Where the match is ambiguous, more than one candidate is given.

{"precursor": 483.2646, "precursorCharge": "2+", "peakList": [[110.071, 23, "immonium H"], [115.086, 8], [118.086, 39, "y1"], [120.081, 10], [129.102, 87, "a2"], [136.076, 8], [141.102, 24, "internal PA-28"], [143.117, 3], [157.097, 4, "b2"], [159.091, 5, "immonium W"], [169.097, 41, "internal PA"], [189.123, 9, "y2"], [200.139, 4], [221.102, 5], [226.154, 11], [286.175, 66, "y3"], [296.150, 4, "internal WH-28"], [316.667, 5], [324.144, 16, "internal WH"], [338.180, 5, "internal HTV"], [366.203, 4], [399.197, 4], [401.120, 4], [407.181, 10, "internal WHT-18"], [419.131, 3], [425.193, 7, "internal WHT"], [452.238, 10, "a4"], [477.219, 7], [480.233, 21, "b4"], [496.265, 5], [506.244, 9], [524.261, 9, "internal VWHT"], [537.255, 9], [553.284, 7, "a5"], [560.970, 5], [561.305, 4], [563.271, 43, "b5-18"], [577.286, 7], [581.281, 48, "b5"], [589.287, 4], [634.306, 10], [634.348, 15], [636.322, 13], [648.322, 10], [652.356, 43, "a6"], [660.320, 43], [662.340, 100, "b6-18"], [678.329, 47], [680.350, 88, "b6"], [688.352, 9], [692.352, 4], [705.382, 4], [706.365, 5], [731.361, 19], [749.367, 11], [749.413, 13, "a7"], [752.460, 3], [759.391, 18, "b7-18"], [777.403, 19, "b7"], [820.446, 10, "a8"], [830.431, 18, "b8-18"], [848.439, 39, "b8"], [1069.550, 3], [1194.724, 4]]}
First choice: GVWHTVPAV
Confidence: 0.99
Elemental formula: C46H68N12O11 | Theoretical neutral mass: 964.5131 Da | Precursor error: +1.7 ppm | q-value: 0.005 | Protein: Lysophosphatidylserine lipase ABHD12 (ABHD12, Q8N2K0) | Stretches of unproven order: G1-V2, W3-H4

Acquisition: Conditions of this sample: organism: Homo sapiens infected with Mycobacterium bovis BCG; strain: THP-1; material: macrophage-like cells (PMA-differentiated); treatment: infection with BCG-GFP; extract: HLA class I-bound peptides (W6/32 immunoprecipitation); fraction: pooled even HPLC fractions. Note that the peptides were measured with no protease digestion. Acquisition was done on Orbitrap Fusion Lumos.